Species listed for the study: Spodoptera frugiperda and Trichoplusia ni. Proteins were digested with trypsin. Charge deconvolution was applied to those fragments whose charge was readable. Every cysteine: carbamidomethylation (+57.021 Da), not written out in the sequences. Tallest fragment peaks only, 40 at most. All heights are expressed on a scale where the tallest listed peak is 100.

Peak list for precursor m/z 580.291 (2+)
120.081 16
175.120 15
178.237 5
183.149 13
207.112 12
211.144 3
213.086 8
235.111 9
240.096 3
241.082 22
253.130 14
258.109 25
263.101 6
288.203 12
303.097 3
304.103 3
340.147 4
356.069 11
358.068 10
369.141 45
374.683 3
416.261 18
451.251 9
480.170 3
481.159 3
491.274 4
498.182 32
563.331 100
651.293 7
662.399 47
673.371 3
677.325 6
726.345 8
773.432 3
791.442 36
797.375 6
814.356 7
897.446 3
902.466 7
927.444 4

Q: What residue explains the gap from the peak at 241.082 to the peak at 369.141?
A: The match is glutamine (Q): gap 128.059, residue mass 128.059.

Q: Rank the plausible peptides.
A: (pyro)-QEQEVFQLR
Match probability: 99%

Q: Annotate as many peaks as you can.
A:
mz,ion
120.081,Imm-F
175.120,y1
213.086,a2
240.096,EQ-H2O internal
241.082,b2
258.109,EQ internal
288.203,y2
369.141,b3
416.261,y3
451.251,y7-H2O^2
480.170,b4-H2O
481.159,b4-NH3
498.182,b4
563.331,y4
662.399,y5
773.432,y6-H2O
791.442,y6
902.466,y7-NH3

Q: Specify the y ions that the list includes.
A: y1, y2, y3, y4, y5 and y6.